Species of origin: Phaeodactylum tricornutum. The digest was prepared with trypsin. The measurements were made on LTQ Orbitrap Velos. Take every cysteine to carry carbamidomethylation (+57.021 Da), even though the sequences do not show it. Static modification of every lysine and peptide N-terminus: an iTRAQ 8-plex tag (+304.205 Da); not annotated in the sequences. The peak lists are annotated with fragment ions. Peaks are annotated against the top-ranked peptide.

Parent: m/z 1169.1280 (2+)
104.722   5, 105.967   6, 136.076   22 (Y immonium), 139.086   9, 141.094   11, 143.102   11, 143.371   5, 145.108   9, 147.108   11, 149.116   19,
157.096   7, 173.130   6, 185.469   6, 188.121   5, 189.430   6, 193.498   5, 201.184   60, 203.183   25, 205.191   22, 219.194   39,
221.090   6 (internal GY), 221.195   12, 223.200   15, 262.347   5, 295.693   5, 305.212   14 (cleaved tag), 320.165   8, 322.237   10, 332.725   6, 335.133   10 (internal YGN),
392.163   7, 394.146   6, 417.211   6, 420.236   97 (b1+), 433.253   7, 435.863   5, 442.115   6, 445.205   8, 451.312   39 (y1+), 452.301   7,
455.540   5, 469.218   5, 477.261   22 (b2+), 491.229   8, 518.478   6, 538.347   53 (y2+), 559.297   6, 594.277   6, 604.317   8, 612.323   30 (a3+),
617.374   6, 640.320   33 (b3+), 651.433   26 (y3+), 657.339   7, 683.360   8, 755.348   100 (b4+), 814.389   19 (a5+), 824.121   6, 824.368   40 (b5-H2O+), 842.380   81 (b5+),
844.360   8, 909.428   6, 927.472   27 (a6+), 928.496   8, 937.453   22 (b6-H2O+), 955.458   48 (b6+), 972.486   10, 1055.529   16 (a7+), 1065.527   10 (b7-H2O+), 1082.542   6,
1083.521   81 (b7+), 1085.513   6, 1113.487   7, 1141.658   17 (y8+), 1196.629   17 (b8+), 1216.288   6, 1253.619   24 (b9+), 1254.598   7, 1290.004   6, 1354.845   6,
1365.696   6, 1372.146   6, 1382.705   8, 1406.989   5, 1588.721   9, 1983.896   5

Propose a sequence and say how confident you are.
DGYDSIQIGYGNVLSK (prob. 99%)

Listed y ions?
y1, y2, y3 and y8.

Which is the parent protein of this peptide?
Large ribosomal subunit protein uL3c (rpl3, A0T0H8), residues 44 to 59.

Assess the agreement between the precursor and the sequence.
We calculate m/z 1169.1310, so the error is -2.5 ppm.

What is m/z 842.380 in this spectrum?
That's b5+ at m/z 842.380, in other words the first 5 residues (DGYDS), charge 1+.